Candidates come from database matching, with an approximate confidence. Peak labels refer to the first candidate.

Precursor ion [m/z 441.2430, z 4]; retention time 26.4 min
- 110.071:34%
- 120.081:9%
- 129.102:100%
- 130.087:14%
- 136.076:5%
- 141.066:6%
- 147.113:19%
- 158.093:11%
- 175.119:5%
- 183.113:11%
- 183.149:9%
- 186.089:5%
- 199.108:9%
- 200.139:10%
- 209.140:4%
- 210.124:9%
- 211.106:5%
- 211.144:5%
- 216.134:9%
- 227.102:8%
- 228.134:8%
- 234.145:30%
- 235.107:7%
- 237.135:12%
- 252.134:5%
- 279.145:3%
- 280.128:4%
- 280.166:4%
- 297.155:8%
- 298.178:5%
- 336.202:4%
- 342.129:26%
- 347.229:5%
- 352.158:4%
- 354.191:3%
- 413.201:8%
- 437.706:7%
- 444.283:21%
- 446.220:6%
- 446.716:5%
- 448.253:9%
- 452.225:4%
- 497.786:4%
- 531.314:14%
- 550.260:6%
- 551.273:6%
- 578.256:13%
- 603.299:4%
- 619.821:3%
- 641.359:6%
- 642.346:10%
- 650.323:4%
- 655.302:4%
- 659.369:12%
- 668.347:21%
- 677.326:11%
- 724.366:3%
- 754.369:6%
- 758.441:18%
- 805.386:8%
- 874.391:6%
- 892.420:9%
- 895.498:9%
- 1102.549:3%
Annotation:
mz,ion
110.071,Imm-H
129.102,y1-H2O
130.087,y1-NH3
147.113,y1
158.093,int. NA-CO
183.149,int. PL-CO
186.089,int. NA
199.108,int. PE-CO
200.139,a2
209.140,int. VH-CO
210.124,b2-H2O
211.106,b2-NH3
211.144,int. PL
216.134,y2-H2O
227.102,int. PE
228.134,b2
234.145,y2
237.135,int. VH
280.166,int. SPL-H2O
298.178,int. SPL
336.202,int. VHV
342.129,int. PED
347.229,y3
352.158,int. DVH
444.283,y4
448.253,y8²⁺
452.225,int. HVQS
497.786,y9²⁺
531.314,y5
578.256,int. PEDVH
619.821,y11²⁺
641.359,y6-H2O
642.346,y6-NH3
659.369,y6
668.347,y12²⁺
677.326,int. PEDVHV
758.441,y7
895.498,y8
Proposed sequence: LNAKPEDVHVQSPLSK
How sure: high
Intensity explained: 77%; Cleavages seen: 12 of 15; Measured neutral mass: 1760.943 Da; Stretches of unproven order: L1-N2, A3-K4, E6-D7

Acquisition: Note that fragmentation was by HCD. Sample: chemically synthesised peptides.